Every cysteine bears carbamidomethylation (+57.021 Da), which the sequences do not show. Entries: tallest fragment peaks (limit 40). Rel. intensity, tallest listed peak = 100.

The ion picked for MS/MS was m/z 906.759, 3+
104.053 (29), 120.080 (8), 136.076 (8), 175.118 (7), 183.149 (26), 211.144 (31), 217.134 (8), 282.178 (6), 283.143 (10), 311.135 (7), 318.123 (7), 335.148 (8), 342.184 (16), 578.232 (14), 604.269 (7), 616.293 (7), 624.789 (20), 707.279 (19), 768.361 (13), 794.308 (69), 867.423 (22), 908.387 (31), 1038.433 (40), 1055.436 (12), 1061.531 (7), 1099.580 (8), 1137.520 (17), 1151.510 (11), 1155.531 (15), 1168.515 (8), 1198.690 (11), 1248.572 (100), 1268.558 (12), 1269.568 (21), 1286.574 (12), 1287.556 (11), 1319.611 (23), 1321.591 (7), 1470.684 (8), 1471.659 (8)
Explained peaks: 175.118 y1, 335.148 y2, 578.232 y4, 707.279 y5, 794.308 y6, 1038.433 y8, 1151.510 y9, 1248.572 y10, 624.789 y10++, 1319.611 y11, 311.135 b2, 768.361 b6, 867.423 b7, 1155.531 b11, 1286.574 b12, 1470.684 b14, 318.123 y2-NH3, 1137.520 b11-H2O, 1268.558 b12-H2O, 1269.568 b12-NH3, 283.143 a2, 183.149 int(PL-CO), 211.144 int(PL), 342.184 int(PLM), 104.053 Imm-M, 120.080 Imm-F, 136.076 Imm-Y
Suggested sequence: FYTDQLVSGGSMIAPLMISENECR
Assignment confidence: 0.99
Lower-ranked matches: none in contention
Elemental formula: C116H184N30O39S3
Calculated monoisotopic mass: 2717.2499 Da
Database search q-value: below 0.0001
Precursor neutral mass: 2717.255 Da

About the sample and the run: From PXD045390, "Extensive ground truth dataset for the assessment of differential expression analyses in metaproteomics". The sample was digested using trypsin. Data were collected with HCD fragmentation on Orbitrap Exploris 480.